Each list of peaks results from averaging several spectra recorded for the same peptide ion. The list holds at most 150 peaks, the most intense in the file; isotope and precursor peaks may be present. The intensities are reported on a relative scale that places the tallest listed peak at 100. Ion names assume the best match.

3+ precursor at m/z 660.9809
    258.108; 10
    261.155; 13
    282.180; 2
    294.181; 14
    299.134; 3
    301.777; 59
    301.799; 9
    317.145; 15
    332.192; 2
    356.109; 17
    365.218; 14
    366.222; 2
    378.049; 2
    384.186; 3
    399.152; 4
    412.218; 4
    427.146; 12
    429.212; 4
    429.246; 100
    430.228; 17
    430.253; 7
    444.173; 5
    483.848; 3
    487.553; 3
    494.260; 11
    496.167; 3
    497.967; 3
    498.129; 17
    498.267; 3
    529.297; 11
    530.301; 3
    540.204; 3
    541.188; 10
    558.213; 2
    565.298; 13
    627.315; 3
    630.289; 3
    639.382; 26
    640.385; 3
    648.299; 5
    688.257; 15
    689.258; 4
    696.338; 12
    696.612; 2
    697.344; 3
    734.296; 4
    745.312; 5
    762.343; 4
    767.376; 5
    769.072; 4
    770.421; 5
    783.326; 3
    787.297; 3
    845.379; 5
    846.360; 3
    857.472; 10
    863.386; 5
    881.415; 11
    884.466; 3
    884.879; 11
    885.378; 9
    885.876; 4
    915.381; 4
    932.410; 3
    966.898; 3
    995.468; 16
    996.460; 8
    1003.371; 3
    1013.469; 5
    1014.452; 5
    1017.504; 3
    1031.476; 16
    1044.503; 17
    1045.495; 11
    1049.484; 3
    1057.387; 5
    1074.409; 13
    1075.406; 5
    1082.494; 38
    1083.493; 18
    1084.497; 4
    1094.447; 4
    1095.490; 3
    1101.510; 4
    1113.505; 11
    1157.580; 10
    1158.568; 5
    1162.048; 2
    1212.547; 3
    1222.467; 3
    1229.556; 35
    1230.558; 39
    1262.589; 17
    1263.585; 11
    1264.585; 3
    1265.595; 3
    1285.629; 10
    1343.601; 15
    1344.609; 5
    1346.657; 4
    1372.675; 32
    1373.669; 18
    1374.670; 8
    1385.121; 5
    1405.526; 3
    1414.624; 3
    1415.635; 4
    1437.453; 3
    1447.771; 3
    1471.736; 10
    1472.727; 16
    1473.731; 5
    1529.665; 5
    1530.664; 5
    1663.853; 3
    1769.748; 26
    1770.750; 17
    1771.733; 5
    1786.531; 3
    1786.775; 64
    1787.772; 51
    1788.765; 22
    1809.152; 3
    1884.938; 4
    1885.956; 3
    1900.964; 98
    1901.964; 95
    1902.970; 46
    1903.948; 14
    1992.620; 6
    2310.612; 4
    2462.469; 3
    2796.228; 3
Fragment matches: y2 at 261.155, y3 at 332.192, y4 at 429.246, y6 at 639.382, y7 at 770.421, y8 at 884.466, y9 at 1044.503, y10 at 1157.580, y11 at 1285.629, b3 at 317.145, b4 at 430.228, b5 at 529.297, b3-H2O at 299.134, b4-H2O at 412.218, internal IPA at 282.180, y4 M+1 at 430.253, b5 M+1 at 530.301, y6 M+1 at 640.385, y9 M+1 at 1045.495, y10 M+1 at 1158.568
ID: TSQLVS(ph)QIC(cam)NMPIPANK
Confidence: 0.99
Theoretical neutral mass: 1979.9210 Da | Share of listed intensity explained: 17% | Bonds covered: 12 of 16 | Taxon: Escherichia coli | Residues whose order the peaks leave open: T1-Q3, P12-I13, N16-K17

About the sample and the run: Organism: Escherichia coli. Tandem mass spectra were obtained by HCD.